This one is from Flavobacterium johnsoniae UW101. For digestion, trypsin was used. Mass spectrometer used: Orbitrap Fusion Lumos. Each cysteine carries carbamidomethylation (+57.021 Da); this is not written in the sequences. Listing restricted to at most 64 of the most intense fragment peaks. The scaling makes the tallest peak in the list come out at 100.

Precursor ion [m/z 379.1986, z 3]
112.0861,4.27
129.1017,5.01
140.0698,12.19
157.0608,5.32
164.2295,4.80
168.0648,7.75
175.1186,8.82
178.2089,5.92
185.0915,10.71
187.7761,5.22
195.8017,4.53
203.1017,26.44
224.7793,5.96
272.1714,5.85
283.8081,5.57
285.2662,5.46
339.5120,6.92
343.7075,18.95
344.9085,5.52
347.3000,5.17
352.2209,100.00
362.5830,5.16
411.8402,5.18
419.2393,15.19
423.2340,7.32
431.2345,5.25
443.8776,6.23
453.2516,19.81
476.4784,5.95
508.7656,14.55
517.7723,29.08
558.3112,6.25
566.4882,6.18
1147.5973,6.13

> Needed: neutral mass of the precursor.
Mass (neutral) 1134.574 Da, computed as (m/z − 1.00728) × 3.

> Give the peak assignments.
112.0861 → immonium R-NH3
175.1186 → y1
203.1017 → a2
272.1714 → y2
343.7075 → y5-NH3^2
352.2209 → y5^2
419.2393 → y3
453.2516 → y7^2
508.7656 → y8-H2O^2
517.7723 → y8^2
558.3112 → y4-NH3

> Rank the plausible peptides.
TESDKRFPR [almost certain, 99%]